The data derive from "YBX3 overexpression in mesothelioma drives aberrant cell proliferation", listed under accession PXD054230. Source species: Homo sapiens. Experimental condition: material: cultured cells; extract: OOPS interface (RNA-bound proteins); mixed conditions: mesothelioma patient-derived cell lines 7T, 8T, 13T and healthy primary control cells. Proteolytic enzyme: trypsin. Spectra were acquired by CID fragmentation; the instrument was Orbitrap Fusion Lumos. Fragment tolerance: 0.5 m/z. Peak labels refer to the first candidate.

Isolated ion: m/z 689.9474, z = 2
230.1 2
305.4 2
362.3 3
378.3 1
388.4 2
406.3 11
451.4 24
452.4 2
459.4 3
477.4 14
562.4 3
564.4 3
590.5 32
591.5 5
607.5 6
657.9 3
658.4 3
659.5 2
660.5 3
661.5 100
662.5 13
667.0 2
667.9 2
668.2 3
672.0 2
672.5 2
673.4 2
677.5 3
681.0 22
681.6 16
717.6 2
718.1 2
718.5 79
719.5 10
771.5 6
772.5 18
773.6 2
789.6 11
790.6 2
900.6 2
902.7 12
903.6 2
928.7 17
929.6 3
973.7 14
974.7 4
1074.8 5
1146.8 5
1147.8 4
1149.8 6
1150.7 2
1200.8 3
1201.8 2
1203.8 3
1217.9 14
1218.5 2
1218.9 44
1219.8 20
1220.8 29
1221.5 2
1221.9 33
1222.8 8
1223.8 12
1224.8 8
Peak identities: y1 at 451.4, y2 at 564.4, y3 at 661.5, y4 at 789.6, y5 at 902.7, y6 at 973.7, b1 at 406.3, b2 at 477.4, b3 at 590.5, b4 at 718.5, b6 at 928.7, y4-H2O at 771.5, y4-NH3 at 772.5, b2-H2O at 459.4, a1 at 378.3, a3 at 562.4, a6 at 900.6, prec-H2O²⁺ at 681.0, y1 13C at 452.4, b3 13C at 591.5, y3 13C at 662.5, b4 13C at 719.5, y4-NH3 13C at 773.6, y4 13C at 790.6, y5 13C at 903.6, b6 13C at 929.6, y6 13C at 974.7
Suggested sequence: [+304.2071]-TALQPLK[+304.2071]
Confidence: 99%
PTMs: a TMTpro tag on the N-terminus and a TMTpro tag on K7; Formula: C51[13C]14H113N11[15N]4O16; Theoretical neutral mass: 1377.8841 Da; Error: -2.8 ppm; Explained intensity: 61%; Protein: CD276 antigen (CD276, Q5ZPR3); Precursor neutral mass: 1377.880 Da